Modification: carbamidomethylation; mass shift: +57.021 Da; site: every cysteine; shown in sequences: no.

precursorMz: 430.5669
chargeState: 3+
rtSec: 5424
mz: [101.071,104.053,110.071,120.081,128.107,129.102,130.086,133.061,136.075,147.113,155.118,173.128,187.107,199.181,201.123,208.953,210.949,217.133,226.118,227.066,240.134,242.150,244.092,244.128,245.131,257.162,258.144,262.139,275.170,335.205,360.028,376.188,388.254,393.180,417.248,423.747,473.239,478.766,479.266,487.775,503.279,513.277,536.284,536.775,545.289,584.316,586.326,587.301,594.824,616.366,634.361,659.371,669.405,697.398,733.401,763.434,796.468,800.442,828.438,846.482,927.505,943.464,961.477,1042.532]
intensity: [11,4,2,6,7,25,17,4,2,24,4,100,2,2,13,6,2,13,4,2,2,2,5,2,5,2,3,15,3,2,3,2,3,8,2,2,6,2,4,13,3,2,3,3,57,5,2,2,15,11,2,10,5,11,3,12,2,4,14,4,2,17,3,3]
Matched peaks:
mz,ion
147.113,y1
262.139,y2
393.180,y3
733.401,y6
846.482,y7
423.747,y7²⁺
487.775,y8²⁺
545.289,y9²⁺
594.824,y10²⁺
201.123,b2
129.102,y1-H2O
130.086,y1-NH3
244.128,y2-H2O
478.766,y8-H2O²⁺
479.266,y8-NH3²⁺
536.284,y9-H2O²⁺
536.775,y9-NH3²⁺
173.128,a2
242.150,int(QI)
244.092,int(DQ)
245.131,int(IM)
513.277,int(DQIR)
101.071,imm Q
104.053,imm M
Top candidate: TVDQIRAIMDK (prob. 99%)
Mods: none | Elemental formula: C54H96N16O18S | Monoisotopic mass: 1288.6809 Da | Mass error: -1.6 ppm | Bond coverage: 8 of 10 | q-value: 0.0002 | Organism: Homo sapiens | Measured neutral mass: 1288.679 Da | Peptide ends: one end was not made by the enzyme | Residues whose order the peaks leave open: R6-I8

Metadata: The sample material stems from Homo sapiens. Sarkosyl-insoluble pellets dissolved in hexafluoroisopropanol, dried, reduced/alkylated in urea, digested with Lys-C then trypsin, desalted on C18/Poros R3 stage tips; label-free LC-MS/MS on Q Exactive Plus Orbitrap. Digestion enzyme: trypsin. Peptides were fragmented with HCD.